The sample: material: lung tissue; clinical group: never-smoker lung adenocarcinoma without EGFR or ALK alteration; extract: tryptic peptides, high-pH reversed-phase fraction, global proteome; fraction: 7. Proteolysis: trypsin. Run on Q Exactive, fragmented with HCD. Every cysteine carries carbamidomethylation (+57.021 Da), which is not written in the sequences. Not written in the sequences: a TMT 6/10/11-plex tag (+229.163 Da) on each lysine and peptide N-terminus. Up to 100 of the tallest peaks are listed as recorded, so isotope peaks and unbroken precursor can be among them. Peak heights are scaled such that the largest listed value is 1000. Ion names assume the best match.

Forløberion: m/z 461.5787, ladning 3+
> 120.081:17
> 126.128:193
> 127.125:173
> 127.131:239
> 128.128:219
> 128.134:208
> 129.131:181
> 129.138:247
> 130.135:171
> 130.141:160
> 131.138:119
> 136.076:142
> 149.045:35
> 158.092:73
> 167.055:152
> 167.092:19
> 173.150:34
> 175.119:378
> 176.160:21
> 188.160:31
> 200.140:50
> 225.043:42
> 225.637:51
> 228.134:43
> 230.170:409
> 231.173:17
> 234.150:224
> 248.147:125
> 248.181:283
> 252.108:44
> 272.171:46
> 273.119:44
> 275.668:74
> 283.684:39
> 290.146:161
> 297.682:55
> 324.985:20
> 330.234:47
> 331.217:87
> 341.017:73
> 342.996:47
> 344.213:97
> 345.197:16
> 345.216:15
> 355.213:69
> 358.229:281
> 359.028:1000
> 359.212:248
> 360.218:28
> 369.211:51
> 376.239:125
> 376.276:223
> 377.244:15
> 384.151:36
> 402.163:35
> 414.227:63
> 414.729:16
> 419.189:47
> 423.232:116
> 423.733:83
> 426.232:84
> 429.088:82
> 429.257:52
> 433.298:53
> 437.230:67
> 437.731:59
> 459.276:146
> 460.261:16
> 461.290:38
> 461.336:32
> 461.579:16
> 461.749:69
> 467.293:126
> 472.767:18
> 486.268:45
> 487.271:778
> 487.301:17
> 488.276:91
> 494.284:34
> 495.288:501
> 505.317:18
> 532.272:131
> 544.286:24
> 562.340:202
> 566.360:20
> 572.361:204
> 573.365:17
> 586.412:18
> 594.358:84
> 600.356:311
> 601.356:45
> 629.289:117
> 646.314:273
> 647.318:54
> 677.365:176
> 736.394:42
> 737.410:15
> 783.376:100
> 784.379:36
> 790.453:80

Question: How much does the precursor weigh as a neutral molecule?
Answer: By the relation M = (m/z − 1.00728) × 3, M is 1381.714 Da.

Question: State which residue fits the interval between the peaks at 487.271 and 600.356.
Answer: A residue mass of 113.084, that of leucine or isoleucine (L/I), matches the observed gap of 113.085.

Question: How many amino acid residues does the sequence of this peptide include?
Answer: It has 9 residues.

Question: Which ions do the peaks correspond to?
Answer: [(175.12, "y1"), (290.15, "y2"), (419.19, "y3"), (532.27, "y4"), (646.31, "y5"), (783.38, "y6"), (359.21, "b1"), (487.27, "b2"), (600.36, "b3"), (737.41, "b4"), (369.21, "b4++"), (426.23, "b5++"), (158.09, "y1-NH3"), (273.12, "y2-NH3"), (402.16, "y3-NH3"), (629.29, "y5-NH3"), (331.22, "a1"), (459.28, "a2"), (572.36, "a3"), (461.58, "precursor+++"), (230.17, "whole tag"), (126.13, "tag reporter"), (127.13, "tag reporter"), (127.13, "tag reporter"), (128.13, "tag reporter"), (128.13, "tag reporter"), (129.13, "tag reporter"), (129.14, "tag reporter"), (130.14, "tag reporter"), (130.14, "tag reporter"), (131.14, "tag reporter"), (231.17, "whole tag 13C"), (360.22, "b1 13C"), (488.28, "b2 13C"), (573.37, "a3 13C"), (601.36, "b3 13C"), (647.32, "y5 13C"), (784.38, "y6 13C")]

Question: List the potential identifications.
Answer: EQIHNLEDR [0.99]